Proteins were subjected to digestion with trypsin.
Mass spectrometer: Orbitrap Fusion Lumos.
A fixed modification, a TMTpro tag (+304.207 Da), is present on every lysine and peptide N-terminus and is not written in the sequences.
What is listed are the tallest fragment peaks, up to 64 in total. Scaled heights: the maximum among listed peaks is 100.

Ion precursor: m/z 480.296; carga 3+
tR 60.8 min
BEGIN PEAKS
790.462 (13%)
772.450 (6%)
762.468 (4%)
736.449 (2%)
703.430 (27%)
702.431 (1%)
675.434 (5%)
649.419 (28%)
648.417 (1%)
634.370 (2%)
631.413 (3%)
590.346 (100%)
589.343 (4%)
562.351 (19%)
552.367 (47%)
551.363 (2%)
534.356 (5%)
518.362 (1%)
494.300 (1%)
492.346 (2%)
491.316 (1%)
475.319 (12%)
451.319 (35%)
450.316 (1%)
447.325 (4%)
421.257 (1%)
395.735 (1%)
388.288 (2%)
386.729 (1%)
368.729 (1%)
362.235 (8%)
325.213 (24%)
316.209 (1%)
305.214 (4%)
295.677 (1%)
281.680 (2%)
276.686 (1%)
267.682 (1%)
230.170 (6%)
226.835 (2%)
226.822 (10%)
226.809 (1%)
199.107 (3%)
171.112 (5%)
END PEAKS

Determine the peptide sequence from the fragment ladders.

Precursor m/z 480.296, charge 3+, neutral mass 1437.866 Da.

The y-ion series, read from the C-terminus, with a start of 19.018 (water plus a proton):
y1 451.319: +432.301 = K(+304.21)
y2 552.367: +101.048 = T
y3 649.419: +97.052 = P
y4 736.449: +87.030 = S
Taking the last y ion from MH+ leaves 702.42 = a gap that this step does not resolve

Beginning at a proton (1.007), read the b ions from the N-terminus:
b1 362.235: +361.228 = G with the terminal +304.21
b2 475.319: +113.084 = L/I
b3 590.346: +115.027 = D
b4 703.430: +113.084 = L/I
b5 790.462: +87.032 = S
Whole peptide (MH+, less water) minus the last b ion: 630.40 = a gap that this step does not resolve

The match is the peptide GLDLSPTK. Its calculated mass is 1437.869 Da. The mass differences alone cannot distinguish L from I.

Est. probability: 0.99
Peak assignments:
590.346: b3
552.367: y2
451.319: y1
649.419: y3
703.430: b4
325.213: y3^2+
562.351: a3
790.462: b5
475.319: b2
362.235: b1
772.450: b5-H2O
171.112: internal-PT-CO
534.356: y2-H2O
675.434: a4
762.468: a5
305.214: cleaved tag
447.325: a2
631.413: y3-H2O
199.107: internal-PT
736.449: y4
276.686: y2^2+
267.682: y2-H2O^2+
368.729: y4^2+
316.209: y3-H2O^2+